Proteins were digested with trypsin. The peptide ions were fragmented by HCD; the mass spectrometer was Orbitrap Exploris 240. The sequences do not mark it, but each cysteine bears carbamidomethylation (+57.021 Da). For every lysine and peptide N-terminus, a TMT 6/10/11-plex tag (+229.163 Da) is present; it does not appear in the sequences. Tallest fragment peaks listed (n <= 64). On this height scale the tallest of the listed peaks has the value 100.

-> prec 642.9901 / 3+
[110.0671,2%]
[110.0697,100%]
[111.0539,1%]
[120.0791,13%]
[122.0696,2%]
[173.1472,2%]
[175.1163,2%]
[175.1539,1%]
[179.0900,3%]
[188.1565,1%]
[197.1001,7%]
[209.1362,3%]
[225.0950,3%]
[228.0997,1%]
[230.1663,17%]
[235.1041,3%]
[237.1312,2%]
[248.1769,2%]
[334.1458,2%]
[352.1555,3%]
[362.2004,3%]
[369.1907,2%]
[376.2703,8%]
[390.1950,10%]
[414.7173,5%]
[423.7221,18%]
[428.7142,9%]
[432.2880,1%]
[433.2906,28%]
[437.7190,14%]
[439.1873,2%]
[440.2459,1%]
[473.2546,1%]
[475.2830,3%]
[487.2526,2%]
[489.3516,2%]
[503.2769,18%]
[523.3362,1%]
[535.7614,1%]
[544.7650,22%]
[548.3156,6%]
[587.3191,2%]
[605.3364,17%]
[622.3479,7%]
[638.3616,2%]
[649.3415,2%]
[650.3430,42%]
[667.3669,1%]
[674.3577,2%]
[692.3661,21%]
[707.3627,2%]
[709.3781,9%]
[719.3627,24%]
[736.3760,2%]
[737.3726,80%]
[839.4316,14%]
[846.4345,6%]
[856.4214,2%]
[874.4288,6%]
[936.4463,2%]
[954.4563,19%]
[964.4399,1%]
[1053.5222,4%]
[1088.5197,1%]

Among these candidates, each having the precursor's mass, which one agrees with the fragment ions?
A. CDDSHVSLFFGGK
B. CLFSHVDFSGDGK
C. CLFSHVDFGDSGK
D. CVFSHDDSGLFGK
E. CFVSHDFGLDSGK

Candidate B: CLFSHVDFSGDGK.

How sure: confident, 99%
Explained peaks:
| m/z | ion |
|---|---|
| 110.0697 | H immonium |
| 120.0791 | F immonium |
| 197.1001 | internal SH-CO |
| 209.1362 | internal HV-CO |
| 225.0950 | internal SH |
| 230.1663 | whole tag |
| 235.1041 | internal FS |
| 237.1312 | internal HV |
| 352.1555 | internal HVD |
| 362.2004 | a1 |
| 376.2703 | y1 |
| 390.1950 | b1 |
| 428.7142 | b5-H2O^2+ |
| 433.2906 | y2 |
| 437.7190 | b5^2+ |
| 439.1873 | internal SHVD |
| 475.2830 | a2 |
| 487.2526 | b6^2+ |
| 503.2769 | b2 |
| 535.7614 | b7-H2O^2+ |
| 544.7650 | b7^2+ |
| 548.3156 | y3 |
| 605.3364 | y4 |
| 622.3479 | a3 |
| 650.3430 | b3 |
| 674.3577 | y5-H2O |
| 692.3661 | y5 |
| 709.3781 | a4 |
| 719.3627 | b4-H2O |
| 737.3726 | b4 |
| 839.4316 | y6 |
| 846.4345 | a5 |
| 856.4214 | b5-H2O |
| 874.4288 | b5 |
| 936.4463 | y7-H2O |
| 954.4563 | y7 |
| 1053.5222 | y8 |
| 1088.5197 | b7 |